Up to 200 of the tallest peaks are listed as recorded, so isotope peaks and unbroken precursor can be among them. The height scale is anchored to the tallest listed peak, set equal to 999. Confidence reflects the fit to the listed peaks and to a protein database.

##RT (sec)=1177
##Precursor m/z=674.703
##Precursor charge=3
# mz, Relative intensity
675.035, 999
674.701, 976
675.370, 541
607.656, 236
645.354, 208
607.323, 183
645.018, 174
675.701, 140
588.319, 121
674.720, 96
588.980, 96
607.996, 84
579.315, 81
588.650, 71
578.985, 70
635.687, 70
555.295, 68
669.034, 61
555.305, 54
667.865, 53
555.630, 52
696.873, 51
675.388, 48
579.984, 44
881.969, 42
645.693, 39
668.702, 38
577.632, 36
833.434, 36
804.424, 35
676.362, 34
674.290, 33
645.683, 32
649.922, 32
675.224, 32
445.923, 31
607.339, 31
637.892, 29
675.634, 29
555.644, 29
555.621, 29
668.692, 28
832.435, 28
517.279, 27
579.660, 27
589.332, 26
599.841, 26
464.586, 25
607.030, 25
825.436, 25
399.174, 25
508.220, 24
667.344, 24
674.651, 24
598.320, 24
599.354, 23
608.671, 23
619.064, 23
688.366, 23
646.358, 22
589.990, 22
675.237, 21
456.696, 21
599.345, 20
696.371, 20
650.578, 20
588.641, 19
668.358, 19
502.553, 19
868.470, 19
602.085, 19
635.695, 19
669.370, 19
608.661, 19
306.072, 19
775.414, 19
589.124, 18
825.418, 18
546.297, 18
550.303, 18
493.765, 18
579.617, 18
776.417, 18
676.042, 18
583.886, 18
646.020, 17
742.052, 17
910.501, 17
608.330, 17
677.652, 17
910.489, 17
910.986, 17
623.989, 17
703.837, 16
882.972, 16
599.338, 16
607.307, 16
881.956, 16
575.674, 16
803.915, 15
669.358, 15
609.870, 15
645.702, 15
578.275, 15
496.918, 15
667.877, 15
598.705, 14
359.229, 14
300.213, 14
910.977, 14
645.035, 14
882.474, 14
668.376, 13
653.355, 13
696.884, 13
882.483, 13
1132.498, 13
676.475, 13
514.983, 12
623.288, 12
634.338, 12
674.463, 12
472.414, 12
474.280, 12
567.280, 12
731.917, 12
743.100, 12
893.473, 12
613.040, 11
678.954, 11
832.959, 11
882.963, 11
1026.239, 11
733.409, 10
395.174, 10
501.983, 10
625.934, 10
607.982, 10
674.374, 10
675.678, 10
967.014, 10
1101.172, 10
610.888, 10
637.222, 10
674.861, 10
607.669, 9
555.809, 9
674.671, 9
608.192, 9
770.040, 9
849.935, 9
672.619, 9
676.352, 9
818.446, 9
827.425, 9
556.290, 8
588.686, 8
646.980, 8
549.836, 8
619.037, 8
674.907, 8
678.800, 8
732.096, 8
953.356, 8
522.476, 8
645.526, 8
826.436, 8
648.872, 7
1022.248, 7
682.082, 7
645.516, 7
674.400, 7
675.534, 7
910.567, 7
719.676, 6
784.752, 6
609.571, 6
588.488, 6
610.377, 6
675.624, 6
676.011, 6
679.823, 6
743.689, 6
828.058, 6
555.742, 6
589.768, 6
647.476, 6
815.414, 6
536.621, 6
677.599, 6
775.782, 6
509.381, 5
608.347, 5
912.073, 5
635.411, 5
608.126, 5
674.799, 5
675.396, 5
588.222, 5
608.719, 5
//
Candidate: SARARAGESVLVHGASGGVGLA (prob. 90%)
PTMs: none
Molecular formula: C84H144N30O28
Calculated mass: 2021.0766 Da
Bonds covered: 10 of 21
From protein: Quinone oxidoreductase (Cryz, P47199)
Position in protein: 143-164
Taxon: Mus musculus
Measured neutral mass: 2021.087 Da
Order taken from the database: A2-V12, A15-S16
Peak identities: 674.70 = precursor+++, 669.03 = precursor-NH3+++, 667.87 = b(13)++, 881.97 = b(19)++, 645.69 = y(21)+++, 668.69 = precursor-H2O+++, 832.44 = b(18)++, 688.37 = y(9), 696.37 = b(14)++, 669.37 = precursor-NH3+++ iso1, 775.41 = b(16)++, 825.42 = y(10), 910.49 = b(20)++, 882.97 = b(19)++ iso2, 599.34 = b(12)++, 803.92 = b(17)++, 359.23 = y(4), 882.47 = b(19)++ iso1, 653.36 = b(7)-NH3, 967.01 = b(21)++

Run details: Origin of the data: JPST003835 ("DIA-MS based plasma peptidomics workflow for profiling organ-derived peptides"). The sample analysed here came from Mus musculus. Recorded for this sample: material: liver; extract: endogenous peptide extract. No protease was added before measurement. Data were collected on timsTOF HT.